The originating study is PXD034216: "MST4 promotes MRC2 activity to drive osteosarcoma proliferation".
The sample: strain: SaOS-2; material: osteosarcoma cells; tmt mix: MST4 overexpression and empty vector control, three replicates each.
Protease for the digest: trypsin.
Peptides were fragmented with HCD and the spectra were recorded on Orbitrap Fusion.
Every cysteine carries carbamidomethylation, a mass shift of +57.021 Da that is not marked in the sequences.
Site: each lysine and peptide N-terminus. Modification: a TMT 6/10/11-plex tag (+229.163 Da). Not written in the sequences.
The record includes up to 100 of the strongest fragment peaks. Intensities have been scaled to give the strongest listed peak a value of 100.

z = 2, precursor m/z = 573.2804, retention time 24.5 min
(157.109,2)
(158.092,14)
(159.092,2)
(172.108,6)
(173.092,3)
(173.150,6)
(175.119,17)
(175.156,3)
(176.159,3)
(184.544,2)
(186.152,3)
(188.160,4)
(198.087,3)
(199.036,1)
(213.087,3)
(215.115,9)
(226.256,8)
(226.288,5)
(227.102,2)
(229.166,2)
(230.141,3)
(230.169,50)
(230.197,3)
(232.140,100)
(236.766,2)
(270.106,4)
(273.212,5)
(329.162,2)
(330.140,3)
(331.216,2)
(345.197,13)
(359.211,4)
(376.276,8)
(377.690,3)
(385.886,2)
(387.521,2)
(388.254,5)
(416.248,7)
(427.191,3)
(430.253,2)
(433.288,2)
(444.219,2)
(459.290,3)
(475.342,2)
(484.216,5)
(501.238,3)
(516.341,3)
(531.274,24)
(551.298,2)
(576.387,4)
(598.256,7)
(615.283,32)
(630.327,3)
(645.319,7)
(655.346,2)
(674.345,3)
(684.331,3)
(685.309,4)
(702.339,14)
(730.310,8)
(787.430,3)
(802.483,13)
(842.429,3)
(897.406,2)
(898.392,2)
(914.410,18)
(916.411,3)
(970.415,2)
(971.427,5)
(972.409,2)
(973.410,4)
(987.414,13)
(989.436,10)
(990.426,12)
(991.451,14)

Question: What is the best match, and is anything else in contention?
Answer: WDNGPDGR
Confidence: very high
Alternative assignments: none found

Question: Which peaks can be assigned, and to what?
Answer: 232.14 [y2+] | 230.17 [whole tag] | 615.28 [y6+] | 531.27 [b2+] | 914.41 [b6+] | 175.12 [y1+] | 702.34 [b4+] | 158.09 [y1-NH3+] | 215.12 [y2-NH3+] | 730.31 [y7+] | 645.32 [b3+] | 598.26 [y6-NH3+] | 416.25 [b1+] | 388.25 [a1+] | 484.22 [y5-NH3+] | 270.11 [int. GPD] | 685.31 [b4-NH3+] | 213.09 [int. PD] | 330.14 [y3-NH3+] | 674.35 [a4+] | 501.24 [y5+] | 427.19 [y4-NH3+] | 684.33 [b4-H2O+] | 444.22 [y4+] | 157.11 [y1-H2O+] | 159.09 [Imm-W]

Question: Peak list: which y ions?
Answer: y1, y2, y4, y5, y6 and y7.

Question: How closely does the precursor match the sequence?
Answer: Compared with the calculated m/z (573.2805), the error amounts to -0.2 ppm.